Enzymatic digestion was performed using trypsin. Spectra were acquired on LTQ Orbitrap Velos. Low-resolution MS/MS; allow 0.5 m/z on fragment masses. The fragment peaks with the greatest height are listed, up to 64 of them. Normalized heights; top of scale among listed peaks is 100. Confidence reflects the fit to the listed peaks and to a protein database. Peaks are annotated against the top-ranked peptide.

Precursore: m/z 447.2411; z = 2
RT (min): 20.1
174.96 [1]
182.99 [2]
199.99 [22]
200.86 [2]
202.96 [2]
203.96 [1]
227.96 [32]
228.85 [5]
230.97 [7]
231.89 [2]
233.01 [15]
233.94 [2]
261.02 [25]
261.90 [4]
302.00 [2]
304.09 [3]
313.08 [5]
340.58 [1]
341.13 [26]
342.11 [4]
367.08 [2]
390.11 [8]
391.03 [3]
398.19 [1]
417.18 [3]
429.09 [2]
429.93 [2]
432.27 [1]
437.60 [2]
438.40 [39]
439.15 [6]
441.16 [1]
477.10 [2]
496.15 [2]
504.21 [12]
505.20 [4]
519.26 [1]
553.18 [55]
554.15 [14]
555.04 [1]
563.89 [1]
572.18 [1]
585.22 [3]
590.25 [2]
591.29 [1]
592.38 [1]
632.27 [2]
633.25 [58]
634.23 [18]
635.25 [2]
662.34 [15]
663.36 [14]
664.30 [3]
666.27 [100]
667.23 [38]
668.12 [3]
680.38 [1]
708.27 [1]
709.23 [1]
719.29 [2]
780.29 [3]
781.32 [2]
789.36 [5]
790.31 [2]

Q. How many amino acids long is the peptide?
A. The peptide is 7 residues long.

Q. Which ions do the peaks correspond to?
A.
mz,ion
304.09,y2+ +ER
417.18,y3+ +I
504.21,y4+ +S
633.25,y5+ +E
780.29,y6+ +F
261.02,b2+ +LF
390.11,b3+ +E
590.25,b5+ +SI
233.01,a2+
438.40,p-H2O++
505.20,y4+ iso1
634.23,y5+ iso1
781.32,y6+ iso1

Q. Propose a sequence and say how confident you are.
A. LFESIER
Reliability: 99%

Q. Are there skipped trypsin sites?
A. None present.

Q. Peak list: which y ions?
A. y2, y3, y4, y5 and y6.

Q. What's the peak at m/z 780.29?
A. The annotation at m/z 780.29 is y6+, which stands for the last 6 residues (FESIER), charge 1+.